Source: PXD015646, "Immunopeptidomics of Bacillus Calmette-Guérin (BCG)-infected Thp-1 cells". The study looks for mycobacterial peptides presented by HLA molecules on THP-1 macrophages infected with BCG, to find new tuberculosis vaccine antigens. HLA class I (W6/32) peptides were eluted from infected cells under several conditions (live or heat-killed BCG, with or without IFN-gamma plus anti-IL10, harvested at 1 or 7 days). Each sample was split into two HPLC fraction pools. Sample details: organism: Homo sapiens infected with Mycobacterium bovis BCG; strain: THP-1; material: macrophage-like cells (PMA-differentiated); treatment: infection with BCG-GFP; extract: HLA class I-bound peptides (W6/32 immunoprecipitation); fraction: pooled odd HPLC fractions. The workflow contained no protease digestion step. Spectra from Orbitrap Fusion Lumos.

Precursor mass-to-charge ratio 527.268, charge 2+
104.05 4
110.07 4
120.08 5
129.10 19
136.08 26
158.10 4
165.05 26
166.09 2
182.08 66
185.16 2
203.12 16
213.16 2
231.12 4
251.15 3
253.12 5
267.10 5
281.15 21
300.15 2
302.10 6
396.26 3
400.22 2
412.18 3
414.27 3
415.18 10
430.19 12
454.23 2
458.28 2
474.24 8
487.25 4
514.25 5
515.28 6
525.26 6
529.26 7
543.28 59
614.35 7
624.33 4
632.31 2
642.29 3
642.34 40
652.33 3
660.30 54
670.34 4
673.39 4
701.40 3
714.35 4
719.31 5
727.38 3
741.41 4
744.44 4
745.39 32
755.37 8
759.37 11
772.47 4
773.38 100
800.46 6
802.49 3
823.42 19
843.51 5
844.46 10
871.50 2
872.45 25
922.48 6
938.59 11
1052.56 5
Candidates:
#1 MVKDGEIVY | 0.99
Formula: C47H76N10O15S; Calculated monoisotopic mass: 1052.5212 Da; Explained intensity: 59%; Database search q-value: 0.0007; Order not fixed by the main ion series: K3-D4, G5-E6
Interpreted peaks: {"y1 +Y": 182.08, "y2 +V": 281.15, "y7": 823.42, "y8 +V": 922.48, "b2 +MV": 231.12, "b4 +KD": 474.24, "b6 +GE": 660.30, "b7 +I": 773.38, "b8 +V": 872.45, "b6-H2O": 642.29, "b7-H2O": 755.37, "a2": 203.12, "a6": 632.31, "a7": 745.39, "a8": 844.46, "internal IV-CO": 185.16, "internal IV": 213.16, "internal GEI": 300.15, "internal DGE": 302.10, "internal DGEI": 415.18, "internal KDGE": 430.19, "imm. M": 104.05, "imm. Y": 136.08}